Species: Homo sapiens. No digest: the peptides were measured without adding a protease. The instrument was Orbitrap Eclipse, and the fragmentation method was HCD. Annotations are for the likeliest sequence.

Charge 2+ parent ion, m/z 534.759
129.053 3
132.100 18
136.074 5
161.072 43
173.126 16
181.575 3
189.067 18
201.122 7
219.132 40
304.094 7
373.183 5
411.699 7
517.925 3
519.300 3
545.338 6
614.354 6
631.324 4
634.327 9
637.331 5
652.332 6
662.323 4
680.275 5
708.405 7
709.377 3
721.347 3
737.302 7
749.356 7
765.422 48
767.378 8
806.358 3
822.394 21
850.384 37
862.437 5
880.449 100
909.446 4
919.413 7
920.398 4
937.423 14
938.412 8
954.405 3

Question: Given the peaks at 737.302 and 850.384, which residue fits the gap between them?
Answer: It works out to 113.082, which fits leucine or isoleucine (L/I) (residue mass 113.084).

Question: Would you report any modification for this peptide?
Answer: No reportable modification.

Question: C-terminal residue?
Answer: Leucine or isoleucine, L/I.

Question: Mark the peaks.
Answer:
y(1) 132.100
y(2) 219.132
y(5) 545.338
y(6) 708.405
y(7) 765.422
y(8) 880.449
b(2) 189.067
b(3) 304.094
b(6) 680.275
b(7) 737.302
b(8) 850.384
b(9) 937.423
y(2)-H2O 201.122
y(8)-H2O 862.437
b(9)-H2O 919.413
b(9)-NH3 920.398
a(2) 161.072
a(8) 822.394
imm. Y 136.074

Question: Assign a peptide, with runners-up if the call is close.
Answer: GMDGYRGISL (confidence 0.99)

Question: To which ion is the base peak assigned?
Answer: For m/z 880.449, the assignment is y(8): the last 8 residues (DGYRGISL), charge 1+.

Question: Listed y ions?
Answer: y1, y2, y5, y6, y7 and y8.

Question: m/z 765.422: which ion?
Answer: The ion y(7) gives the peak at m/z 765.422; it corresponds to the last 7 residues (GYRGISL), charge 1+.